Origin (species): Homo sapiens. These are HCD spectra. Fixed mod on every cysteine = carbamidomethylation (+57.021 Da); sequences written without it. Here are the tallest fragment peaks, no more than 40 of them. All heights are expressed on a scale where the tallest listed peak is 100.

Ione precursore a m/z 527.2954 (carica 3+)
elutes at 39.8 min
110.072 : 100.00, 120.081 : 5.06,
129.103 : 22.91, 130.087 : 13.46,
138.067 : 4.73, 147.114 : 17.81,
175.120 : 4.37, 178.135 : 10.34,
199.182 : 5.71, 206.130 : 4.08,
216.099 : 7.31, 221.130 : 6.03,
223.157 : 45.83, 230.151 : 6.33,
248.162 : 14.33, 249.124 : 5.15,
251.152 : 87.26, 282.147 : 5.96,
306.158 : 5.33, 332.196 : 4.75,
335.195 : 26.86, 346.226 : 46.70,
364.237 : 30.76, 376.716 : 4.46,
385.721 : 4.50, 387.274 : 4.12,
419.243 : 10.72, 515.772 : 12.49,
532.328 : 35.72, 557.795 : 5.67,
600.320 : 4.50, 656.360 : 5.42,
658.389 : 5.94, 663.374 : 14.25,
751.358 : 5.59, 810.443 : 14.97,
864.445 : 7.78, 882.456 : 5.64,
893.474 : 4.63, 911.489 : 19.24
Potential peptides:
- HLIPAHTFTNISTK	confident, 99%
Calculated mass: 1578.8518 Da
Precursor error: +7.9 ppm
Source protein: Endonuclease/exonuclease/phosphatase family domain-containing protein 1 (EEPD1, Q7L9B9)
Species: Homo sapiens
Neutral mass: 1578.864 Da
Ion assignments: 110.072 = imm H, 120.081 = imm F, 129.103 = y1-H2O, 130.087 = y1-NH3, 147.114 = y1, 216.099 = internal TN, 221.130 = internal TF-CO, 223.157 = a2, 230.151 = y2-H2O, 248.162 = y2, 249.124 = internal TF, 251.152 = b2, 306.158 = internal PAH, 335.195 = y3, 346.226 = b3-H2O, 364.237 = b3, 376.716 = b7-H2O²⁺, 385.721 = b7²⁺, 419.243 = internal IPAH, 515.772 = y9-H2O²⁺, 532.328 = b5, 557.795 = b10-H2O²⁺, 656.360 = y12-H2O²⁺, 663.374 = y6, 810.443 = y7, 893.474 = y8-H2O, 911.489 = y8